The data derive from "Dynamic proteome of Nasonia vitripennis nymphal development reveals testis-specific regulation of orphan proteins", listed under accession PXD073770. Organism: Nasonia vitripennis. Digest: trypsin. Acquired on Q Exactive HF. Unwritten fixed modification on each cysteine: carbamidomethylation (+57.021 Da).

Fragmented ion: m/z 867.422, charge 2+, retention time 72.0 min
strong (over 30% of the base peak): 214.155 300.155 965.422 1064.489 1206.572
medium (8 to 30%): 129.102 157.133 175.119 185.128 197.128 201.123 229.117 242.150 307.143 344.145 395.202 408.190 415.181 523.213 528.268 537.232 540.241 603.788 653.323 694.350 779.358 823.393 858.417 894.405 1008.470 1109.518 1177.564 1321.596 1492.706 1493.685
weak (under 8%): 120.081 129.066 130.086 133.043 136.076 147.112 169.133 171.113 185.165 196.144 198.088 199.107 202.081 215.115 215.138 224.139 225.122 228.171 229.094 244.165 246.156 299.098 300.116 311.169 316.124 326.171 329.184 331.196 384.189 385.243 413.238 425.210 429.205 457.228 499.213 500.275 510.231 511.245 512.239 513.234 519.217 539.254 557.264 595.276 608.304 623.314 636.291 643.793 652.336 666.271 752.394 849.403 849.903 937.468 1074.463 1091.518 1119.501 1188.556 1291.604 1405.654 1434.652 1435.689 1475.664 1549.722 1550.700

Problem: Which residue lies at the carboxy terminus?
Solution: That is lysine (K).

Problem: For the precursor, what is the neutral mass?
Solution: The m/z less the proton mass (1.00728), all multiplied by 2, is 1732.829 Da.

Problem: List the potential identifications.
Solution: QISNNLVADLEETCK (secure, 99%)

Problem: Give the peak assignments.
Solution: 965.422: y8, 1064.489: y9, 214.155: a2, 540.241: b5-NH3, 653.323: b6-NH3, 1492.706: y13, 858.417: p-H2O++, 408.190: y3, 779.358: y6, 242.150: b2, 537.232: y4, 307.143: y2, 1177.564: y10, 129.102: y1-H2O, 666.271: y5, 429.205: int. ISNN, 1405.654: y12, 224.139: b2-H2O, 1291.604: y11, 147.112: y1, 752.394: b7-NH3, 225.122: b2-NH3, 316.124: int. SNN, 519.217: y4-H2O, 1475.664: y13-NH3, 539.254: b5-H2O, 311.169: b3-H2O, 557.264: b5, 133.043: immonium C(cam), 652.336: b6-H2O, 130.086: y1-NH3, 937.468: b9-H2O, 425.210: b4-H2O, 329.184: b3
Likely also present: ALDLDPTNAEALDGYR, 2+, precursor 867.42. Ions: 175.119: y1, 185.128: b2, 300.155: b3, 395.202: y3, 413.238: b4, 510.231: y4, 528.268: b5, 623.314: y5, 694.350: y6, 823.393: y7, 1008.470: y9, 1109.518: y10, 1206.572: y11, 1321.596: y12